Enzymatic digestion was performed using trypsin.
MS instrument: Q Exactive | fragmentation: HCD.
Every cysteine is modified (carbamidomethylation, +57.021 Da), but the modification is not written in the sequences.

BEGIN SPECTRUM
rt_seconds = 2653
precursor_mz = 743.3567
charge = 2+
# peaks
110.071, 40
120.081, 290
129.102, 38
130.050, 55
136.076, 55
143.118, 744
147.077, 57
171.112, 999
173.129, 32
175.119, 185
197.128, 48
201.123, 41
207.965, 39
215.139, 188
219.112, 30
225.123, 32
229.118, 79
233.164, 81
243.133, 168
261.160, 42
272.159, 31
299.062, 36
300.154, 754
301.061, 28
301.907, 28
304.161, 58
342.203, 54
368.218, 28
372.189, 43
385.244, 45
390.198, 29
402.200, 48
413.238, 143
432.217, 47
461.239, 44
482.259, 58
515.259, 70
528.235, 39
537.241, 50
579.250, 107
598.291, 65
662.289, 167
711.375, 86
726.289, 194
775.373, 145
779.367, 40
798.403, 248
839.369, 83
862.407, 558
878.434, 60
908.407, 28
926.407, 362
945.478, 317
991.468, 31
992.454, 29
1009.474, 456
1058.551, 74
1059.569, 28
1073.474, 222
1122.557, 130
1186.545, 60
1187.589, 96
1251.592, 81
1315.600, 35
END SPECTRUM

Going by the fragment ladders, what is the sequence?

The precursor at m/z 743.3567 with charge 2+ has a neutral mass of 1484.699 Da.

y ladder as read from the C-terminus, with water plus a proton (19.018) as the base:
y1 175.119: +156.101 = R
y2 304.161: +129.042 = E
y3 432.217: +128.056 = Q
y4 579.250: +147.033 = M(+15.99)
y5 726.289: +147.039 = M(+15.99)
y6 839.369: +113.080 = L/I
y7 926.407: +87.038 = S
y8 1073.474: +147.067 = F
y10 1315.600: +242.126 = a gap consistent with E + L/I, or K + N
Taking the last y ion from MH+ leaves 170.11 = a gap consistent with A + V, or G + L/I

b fragments, read from the N-terminus, starting with one proton (1.007):
b2 171.112: +170.105 = a gap consistent with A + V, or G + L/I
b3 300.154: +129.042 = E
b4 413.238: +113.084 = L/I

Putting the steps together: [170.105 Da]ELFSLM[Oxidation]M[Oxidation]QER. This is not a full sequence. L is written for L/I.

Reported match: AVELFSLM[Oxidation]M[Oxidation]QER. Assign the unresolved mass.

- AV: calculated 170.106, observed 170.105
Its calculated mass is 1484.700 Da, and the precursor gives 1484.699.

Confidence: 0.99
Annotation: 120.081 = immonium F | 143.118 = a2 | 171.112 = b2 | 173.129 = SL-CO internal | 175.119 = y1 | 201.123 = SL internal | 215.139 = EL-CO internal | 225.123 = EL-H2O internal | 229.118 = VE internal | 233.164 = LF-CO internal | 243.133 = EL internal | 261.160 = LF internal | 272.159 = a3 | 300.154 = b3 | 304.161 = y2 | 342.203 = VEL internal | 372.189 = ELF-H2O internal | 385.244 = a4 | 390.198 = ELF internal | 413.238 = b4 | 432.217 = y3 | 515.259 = y4-CH4SO | 528.235 = y8-H2O^2+ | 537.241 = y8^2+ | 579.250 = y4 | 662.289 = y5-CH4SO | 726.289 = y5 | 775.373 = y6-CH4SO | 839.369 = y6 | 862.407 = y7-CH4SO | 926.407 = y7 | 1009.474 = y8-CH4SO | 1073.474 = y8 | 1122.557 = y9-CH4SO | 1315.600 = y10